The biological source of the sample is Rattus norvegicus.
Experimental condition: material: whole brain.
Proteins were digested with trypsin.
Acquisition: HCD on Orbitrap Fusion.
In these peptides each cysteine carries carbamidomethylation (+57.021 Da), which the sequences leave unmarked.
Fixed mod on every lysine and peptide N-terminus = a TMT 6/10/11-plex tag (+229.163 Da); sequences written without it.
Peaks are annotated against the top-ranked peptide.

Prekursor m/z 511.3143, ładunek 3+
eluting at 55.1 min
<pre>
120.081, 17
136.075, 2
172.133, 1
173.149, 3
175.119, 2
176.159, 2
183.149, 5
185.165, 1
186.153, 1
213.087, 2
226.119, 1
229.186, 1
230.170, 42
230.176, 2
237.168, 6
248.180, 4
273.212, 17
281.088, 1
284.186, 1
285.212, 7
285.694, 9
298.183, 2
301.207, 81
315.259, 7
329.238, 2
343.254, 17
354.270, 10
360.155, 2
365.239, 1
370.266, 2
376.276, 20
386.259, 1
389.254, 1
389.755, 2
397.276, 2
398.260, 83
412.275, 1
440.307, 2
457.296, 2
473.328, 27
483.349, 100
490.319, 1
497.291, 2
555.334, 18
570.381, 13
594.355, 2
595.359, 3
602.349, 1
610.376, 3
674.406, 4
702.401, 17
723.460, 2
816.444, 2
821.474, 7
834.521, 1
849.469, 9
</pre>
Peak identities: y1 +K (376.276), y2 +P (473.328), y2^2+ (237.168), y3 +P (570.381), y3^2+ (285.694), b1 +I (343.254), b2 +P (440.307), b3 +D (555.334), b4 +F (702.401), b5 +F (849.469), a1 (315.259), a4 (674.406), a5 (821.474), int PDF (360.155), imm F (120.081), whole tag (230.170)
Hits:
1. IPDFFIPPK	high, 99%
Mods: only the fixed ones
Elemental formula: C71[13C]8H120N12[15N]2O16
Error: -0.3 ppm
Protein: C2 calcium-dependent domain containing 4C (C2cd4c, A0ABK0LDH7)
Measured neutral mass: 1530.921 Da
Order not shown by the fragments: none